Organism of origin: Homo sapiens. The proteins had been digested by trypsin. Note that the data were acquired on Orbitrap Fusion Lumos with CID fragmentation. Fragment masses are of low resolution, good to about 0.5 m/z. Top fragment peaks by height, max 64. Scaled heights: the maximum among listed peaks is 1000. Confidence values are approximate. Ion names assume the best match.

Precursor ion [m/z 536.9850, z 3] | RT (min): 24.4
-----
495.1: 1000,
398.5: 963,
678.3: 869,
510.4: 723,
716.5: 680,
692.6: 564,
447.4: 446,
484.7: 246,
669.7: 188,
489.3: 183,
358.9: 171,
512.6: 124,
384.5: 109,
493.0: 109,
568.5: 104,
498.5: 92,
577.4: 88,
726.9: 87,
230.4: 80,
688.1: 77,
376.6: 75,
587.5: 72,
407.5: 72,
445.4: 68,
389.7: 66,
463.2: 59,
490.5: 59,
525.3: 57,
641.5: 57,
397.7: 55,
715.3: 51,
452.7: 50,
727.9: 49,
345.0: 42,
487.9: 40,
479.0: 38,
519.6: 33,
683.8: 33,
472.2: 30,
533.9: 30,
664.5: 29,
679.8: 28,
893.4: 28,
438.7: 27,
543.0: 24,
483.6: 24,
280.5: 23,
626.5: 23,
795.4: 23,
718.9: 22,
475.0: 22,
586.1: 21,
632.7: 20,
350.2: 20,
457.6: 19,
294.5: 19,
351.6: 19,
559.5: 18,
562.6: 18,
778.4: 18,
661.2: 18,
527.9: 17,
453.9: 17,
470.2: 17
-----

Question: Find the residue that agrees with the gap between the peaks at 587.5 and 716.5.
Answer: The residue matching the gap of 129.0 is glutamate (E), residue mass 129.0.

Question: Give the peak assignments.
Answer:
447.4	y5(2+)
587.5	b1
716.5	b2
358.9	b2(2+)
533.9	b5(2+)
445.4	y2-H3PO4
568.5	b6-H3PO4(2+)
398.5	y5-H3PO4(2+) or y4(2+)

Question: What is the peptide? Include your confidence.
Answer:
1) [TMT6plex]-K[TMT6plex]EPPRS[Phospho]K[TMT6plex] (almost certain)

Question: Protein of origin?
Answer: Serine/arginine-rich splicing factor 10 (SRSF10, O75494), residues 230 to 236.

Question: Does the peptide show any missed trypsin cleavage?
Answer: Yes, 2: after K1 and R5.

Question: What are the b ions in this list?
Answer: b1, b2 and b5.